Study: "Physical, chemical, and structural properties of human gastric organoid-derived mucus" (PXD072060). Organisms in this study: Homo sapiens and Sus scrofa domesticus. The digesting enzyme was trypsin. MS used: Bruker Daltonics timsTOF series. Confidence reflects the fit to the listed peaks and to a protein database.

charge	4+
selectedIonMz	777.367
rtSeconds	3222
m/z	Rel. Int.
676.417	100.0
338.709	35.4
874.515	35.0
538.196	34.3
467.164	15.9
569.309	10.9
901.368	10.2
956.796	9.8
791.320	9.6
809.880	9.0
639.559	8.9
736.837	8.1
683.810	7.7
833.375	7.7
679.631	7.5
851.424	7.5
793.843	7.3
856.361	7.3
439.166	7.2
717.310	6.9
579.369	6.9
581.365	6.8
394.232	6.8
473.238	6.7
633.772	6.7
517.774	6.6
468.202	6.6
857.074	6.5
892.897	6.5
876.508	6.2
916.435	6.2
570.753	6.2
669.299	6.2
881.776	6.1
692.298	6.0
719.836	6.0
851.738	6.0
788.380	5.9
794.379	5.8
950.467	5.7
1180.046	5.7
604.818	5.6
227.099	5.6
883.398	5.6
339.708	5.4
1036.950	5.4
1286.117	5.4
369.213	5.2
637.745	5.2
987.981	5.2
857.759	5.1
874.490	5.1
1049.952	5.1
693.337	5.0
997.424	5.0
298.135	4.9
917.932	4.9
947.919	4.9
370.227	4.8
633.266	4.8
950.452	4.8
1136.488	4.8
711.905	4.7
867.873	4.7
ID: C[Pyro-carbamidomethyl]PPEAPIFDEDKMQC[Carbamidomethyl]VATC[Carbamidomethyl]PTPPLPPR, 0.35
Observed mass: 3105.439 Da
Assigned peaks: y(6)(2+) 338.709, a(4) 439.166, b(4) 467.164, internal PIFD 473.238, y(9)(2+) 517.774, b(5) 538.196, y(5) 579.369, y(6) 676.417, internal PIFDED 717.310, y(14)-H2O(2+) 788.380, y(22)(3+) 857.074, y(8) 874.515, b(15)(2+) 901.368, b(18)(2+) 1036.950, y(20)(2+) 1180.046